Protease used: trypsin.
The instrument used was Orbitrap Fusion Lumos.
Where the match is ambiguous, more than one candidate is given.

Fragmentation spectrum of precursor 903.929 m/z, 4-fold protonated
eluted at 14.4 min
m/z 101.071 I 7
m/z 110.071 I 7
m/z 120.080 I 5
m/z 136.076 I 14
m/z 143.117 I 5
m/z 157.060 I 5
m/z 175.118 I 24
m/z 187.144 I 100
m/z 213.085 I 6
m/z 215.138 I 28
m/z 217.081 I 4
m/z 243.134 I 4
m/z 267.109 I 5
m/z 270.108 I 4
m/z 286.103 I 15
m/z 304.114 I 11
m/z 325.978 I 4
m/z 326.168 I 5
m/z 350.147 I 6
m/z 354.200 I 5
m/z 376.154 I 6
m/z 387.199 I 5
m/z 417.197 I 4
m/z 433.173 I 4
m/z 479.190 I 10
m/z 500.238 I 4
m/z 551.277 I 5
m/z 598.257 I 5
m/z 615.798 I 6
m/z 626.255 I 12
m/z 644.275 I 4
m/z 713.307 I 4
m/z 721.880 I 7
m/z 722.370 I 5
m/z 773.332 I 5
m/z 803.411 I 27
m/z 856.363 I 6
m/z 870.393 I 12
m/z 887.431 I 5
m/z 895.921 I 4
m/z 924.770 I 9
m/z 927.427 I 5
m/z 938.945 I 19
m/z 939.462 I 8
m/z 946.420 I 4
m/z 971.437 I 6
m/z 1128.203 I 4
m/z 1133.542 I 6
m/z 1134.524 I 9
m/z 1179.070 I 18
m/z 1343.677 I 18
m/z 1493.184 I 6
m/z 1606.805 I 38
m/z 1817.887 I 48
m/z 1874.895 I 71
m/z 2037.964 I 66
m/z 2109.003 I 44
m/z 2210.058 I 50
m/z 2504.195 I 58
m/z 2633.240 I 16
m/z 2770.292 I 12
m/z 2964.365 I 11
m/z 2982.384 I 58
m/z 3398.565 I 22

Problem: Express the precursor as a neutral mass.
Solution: 3611.687 Da, where the mass equals 4 times (m/z − 1.00728).

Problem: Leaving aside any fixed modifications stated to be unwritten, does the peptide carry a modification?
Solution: Yes, the peptide is modified: carbamidomethylation on C27.

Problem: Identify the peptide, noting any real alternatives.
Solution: TLSSEIPDHEFFTAYGPDYVLEITPSC(cam)RPDR
Confidence: 0.99
Lower-ranked matches: none close

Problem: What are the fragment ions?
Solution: 175.118 = y1 | 387.199 = y3 | 887.431 = y7 | 551.277 = y9^2 | 615.798 = y10^2 | 1343.677 = y11 | 721.880 = y12^2 | 803.411 = y13^2 | 1817.887 = y15 | 1874.895 = y16 | 2037.964 = y17 | 2109.003 = y18 | 2210.058 = y19 | 1179.070 = y20^2 | 2504.195 = y21 | 2633.240 = y22 | 2770.292 = y23 | 2982.384 = y25 | 3398.565 = y29 | 1133.542 = y29^3 | 215.138 = b2 | 773.332 = y6-17 | 870.393 = y7-17 | 971.437 = y8-17 | 2964.365 = y25-18 | 500.238 = b5-18 | 187.144 = a2 | 217.081 = internal SE | 243.134 = internal EI | 267.109 = internal HE | 270.108 = internal GPD | 286.103 = internal SSE-18 | 304.114 = internal SSE | 350.147 = internal PDH | 376.154 = internal PDY | 417.197 = internal LSSE | 433.173 = internal YGPD | 479.190 = internal PDHE | 626.255 = internal PDHEF | 713.307 = internal PSC(cam)RPD | 110.071 = imm. H | 120.080 = imm. F | 136.076 = imm. Y

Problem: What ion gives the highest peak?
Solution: The peak at m/z 187.144 is assigned to a2, which represents the first 2 residues (TL), charge 1+, minus CO.

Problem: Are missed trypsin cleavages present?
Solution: None.